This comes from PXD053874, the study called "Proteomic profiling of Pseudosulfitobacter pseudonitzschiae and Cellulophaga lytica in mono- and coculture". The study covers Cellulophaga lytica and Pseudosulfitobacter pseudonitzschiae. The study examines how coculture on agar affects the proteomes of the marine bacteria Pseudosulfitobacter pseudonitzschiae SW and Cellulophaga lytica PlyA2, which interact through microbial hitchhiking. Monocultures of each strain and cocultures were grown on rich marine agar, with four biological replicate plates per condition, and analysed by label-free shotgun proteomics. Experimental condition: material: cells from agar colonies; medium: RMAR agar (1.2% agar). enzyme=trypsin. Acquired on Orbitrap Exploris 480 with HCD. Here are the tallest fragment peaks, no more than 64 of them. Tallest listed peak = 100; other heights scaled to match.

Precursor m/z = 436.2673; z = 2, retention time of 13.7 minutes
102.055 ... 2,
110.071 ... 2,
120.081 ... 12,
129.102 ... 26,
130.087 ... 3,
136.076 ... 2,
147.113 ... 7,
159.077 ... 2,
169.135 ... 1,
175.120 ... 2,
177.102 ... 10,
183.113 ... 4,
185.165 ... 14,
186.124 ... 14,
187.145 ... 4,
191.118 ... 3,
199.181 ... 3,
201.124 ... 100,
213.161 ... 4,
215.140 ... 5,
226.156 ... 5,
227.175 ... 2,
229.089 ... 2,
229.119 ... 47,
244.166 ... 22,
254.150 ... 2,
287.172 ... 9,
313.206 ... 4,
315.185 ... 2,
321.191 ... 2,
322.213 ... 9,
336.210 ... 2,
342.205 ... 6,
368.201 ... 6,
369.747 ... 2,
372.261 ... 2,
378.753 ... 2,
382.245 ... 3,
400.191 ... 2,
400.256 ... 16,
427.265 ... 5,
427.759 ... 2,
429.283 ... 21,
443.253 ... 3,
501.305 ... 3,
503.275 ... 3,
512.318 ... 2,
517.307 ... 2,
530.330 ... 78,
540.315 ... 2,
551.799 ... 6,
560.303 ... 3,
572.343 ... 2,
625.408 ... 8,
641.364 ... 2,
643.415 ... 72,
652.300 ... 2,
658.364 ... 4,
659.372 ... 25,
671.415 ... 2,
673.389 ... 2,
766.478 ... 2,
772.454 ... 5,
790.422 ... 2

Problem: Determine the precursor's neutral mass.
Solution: The value is 870.520 Da, the product of (m/z − 1.00728) and 2.

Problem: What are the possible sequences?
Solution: DLLTGKPK - 99%

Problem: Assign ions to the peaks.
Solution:
201.124 → a2
530.330 → y5
643.415 → y6
229.119 → b2
129.102 → y1-18
244.166 → y2
429.283 → y4
400.256 → int(LTGK)
186.124 → int(GK)
322.213 → y6^2
287.172 → int(TGK)
625.408 → y6-18
147.113 → y1
342.205 → b3
215.140 → int(LT)
226.156 → y2-18
427.265 → p-18^2
187.145 → int(LT-28)
313.206 → y6-18^2
199.181 → int(LL-28)
443.253 → b4
130.087 → y1-17
378.753 → y7^2
369.747 → y7-18^2
372.261 → y3
227.175 → int(LL)
159.077 → int(TG)
512.318 → y5-18

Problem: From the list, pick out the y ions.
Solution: y1, y2, y3, y4, y5, y6 and y7.

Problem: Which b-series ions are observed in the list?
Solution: b2, b3 and b4.